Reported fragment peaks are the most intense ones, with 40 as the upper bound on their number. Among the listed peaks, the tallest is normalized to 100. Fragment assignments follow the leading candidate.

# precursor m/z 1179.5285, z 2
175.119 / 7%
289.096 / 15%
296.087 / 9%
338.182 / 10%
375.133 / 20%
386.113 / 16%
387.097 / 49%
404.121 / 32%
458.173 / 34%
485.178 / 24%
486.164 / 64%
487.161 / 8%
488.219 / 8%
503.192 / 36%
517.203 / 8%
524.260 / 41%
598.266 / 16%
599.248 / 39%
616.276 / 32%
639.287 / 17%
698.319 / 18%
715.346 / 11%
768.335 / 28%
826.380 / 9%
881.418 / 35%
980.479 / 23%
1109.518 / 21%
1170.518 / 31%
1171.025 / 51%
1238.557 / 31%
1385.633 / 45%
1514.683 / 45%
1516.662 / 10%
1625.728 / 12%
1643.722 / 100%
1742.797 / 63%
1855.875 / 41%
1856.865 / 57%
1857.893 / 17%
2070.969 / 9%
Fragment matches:
m/z 175.12: y1
m/z 338.18: y2
m/z 524.26: y3
m/z 639.29: y4
m/z 768.34: y5
m/z 881.42: y6
m/z 980.48: y7
m/z 1109.52: y8
m/z 1238.56: y9
m/z 1385.63: y10
m/z 1514.68: y11
m/z 1643.72: y12
m/z 1742.80: y13
m/z 1855.88: y14
m/z 289.10: b2
m/z 404.12: b3
m/z 503.19: b4
m/z 616.28: b5
m/z 715.35: b6
m/z 1625.73: y12-H2O
m/z 386.11: b3-H2O
m/z 387.10: b3-NH3
m/z 485.18: b4-H2O
m/z 486.16: b4-NH3
m/z 598.27: b5-H2O
m/z 599.25: b5-NH3
m/z 698.32: b6-NH3
m/z 826.38: b7-H2O
m/z 1170.52: precursor-H2O++
m/z 1171.03: precursor-NH3++
m/z 375.13: int(C(cam)DV)
m/z 488.22: int(C(cam)DVL)
m/z 1856.87: y14 isotope
Shortlist: {"QC(cam)DVLVEEFEEVIEDWYR": "high"}
Precursor error: -4.1 ppm
Cleavages seen: 16 of 17
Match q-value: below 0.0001
Neutral mass: 2357.042 Da

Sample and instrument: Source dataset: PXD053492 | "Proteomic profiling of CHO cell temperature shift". Species of origin: Cricetulus griseus. Experimental condition: strain: CHO-K1 (monoclonal antibody producing); material: cells; medium: SFM-II; treatment: temperature shift to 31 °C. For digestion, trypsin was used. The spectra come from Orbitrap Eclipse, and fragmentation was by HCD.